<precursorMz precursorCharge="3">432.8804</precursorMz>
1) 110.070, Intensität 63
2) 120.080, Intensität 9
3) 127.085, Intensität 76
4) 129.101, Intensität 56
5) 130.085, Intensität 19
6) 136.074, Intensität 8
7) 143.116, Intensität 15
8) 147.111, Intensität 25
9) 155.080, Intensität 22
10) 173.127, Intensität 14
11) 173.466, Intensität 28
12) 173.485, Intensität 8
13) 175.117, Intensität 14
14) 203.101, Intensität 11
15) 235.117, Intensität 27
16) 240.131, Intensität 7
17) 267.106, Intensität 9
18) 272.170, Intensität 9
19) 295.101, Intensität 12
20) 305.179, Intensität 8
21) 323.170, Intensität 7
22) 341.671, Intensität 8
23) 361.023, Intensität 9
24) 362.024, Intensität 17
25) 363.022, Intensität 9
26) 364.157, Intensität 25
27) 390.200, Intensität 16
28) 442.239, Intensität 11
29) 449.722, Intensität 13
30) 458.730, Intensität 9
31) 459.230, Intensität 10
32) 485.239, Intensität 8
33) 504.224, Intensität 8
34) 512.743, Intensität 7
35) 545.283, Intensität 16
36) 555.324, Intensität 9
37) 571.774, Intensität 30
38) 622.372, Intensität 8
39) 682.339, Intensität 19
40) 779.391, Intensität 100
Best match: GPPEHPHLC(cam)PR (prob. 99%)
Chemical formula: C56H85N19O15S
Mass error: +0.0 ppm
Bond coverage: 7 of 10
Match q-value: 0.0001
Protein's organism: Labeo rohita
Observed mass: 1295.619 Da
Fragment matches: 779.39 = y(6); 127.09 = a(2); 110.07 = imm. H; 571.77 = y(9)^2+; 235.12 = internal HP; 364.16 = internal PEH; 155.08 = b(2); 682.34 = y(5); 545.28 = y(4); 390.20 = y(6)^2+; 175.12 = y(1); 459.23 = y(7)^2+ isotope; 458.73 = y(7)^2+; 272.17 = y(2); 267.11 = internal EH; 504.22 = b(9)-H2O^2+; 341.67 = y(5)^2+

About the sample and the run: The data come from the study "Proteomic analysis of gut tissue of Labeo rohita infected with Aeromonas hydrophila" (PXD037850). The sample was taken from Labeo rohita. Conditions of this sample: material: intestine tissue; treatment: vehicle (PBS injection); time: 48 hours post infection. enzyme=trypsin. For these measurements the instrument was Orbitrap Fusion and fragmentation was done by HCD.